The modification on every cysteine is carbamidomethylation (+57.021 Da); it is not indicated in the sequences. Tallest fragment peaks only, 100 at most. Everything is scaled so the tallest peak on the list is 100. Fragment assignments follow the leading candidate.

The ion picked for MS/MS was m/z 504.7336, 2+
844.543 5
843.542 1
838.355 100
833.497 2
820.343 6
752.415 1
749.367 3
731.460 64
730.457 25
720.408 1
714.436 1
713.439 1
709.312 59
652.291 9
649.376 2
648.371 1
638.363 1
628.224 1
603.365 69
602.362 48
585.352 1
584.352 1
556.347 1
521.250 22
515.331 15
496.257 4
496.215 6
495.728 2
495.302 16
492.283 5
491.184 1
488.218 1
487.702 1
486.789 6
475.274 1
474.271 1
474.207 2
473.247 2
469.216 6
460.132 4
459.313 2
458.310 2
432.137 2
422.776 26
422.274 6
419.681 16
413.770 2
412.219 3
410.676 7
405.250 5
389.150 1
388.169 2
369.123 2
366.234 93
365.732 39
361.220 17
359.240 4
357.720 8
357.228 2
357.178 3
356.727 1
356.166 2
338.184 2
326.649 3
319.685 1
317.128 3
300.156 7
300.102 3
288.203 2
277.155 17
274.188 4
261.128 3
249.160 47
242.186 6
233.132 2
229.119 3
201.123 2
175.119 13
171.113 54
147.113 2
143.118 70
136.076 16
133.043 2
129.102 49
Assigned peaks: 175.119 -> y1; 274.188 -> y2; 361.220 -> y3; 521.250 -> y4; 261.128 -> y4^2+; 652.291 -> y5; 326.649 -> y5^2+; 709.312 -> y6; 838.355 -> y7; 419.681 -> y7^2+; 469.216 -> y8^2+; 171.113 -> b2; 300.156 -> b3; 357.178 -> b4; 488.218 -> b5; 820.343 -> y7-H2O; 410.676 -> y7-H2O^2+; 143.118 -> a2; 495.728 -> precursor-H2O^2+; 133.043 -> C(cam) immonium
Likeliest peptide: AVEGMCSVR, 99%
Formula: C39H69N13O14S2
Intensity explained: 38%
Measured neutral mass: 1007.453 Da
Order not fixed by the main ion series: none
Likely interfering peptide: YLKSGVAIR (2+), giving 277.155 -> b2; 288.203 -> y2; 359.240 -> y3; 405.250 -> b3; 458.310 -> y4; 492.283 -> b4; 515.331 -> y5; 602.362 -> y6; 648.371 -> b6; 730.457 -> y7; 843.542 -> y8

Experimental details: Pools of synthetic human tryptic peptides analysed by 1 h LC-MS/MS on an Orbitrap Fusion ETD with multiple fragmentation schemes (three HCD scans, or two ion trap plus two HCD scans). Experimental condition: run type: standard. How were the ions fragmented? By HCD. Origin: chemical peptide synthesis.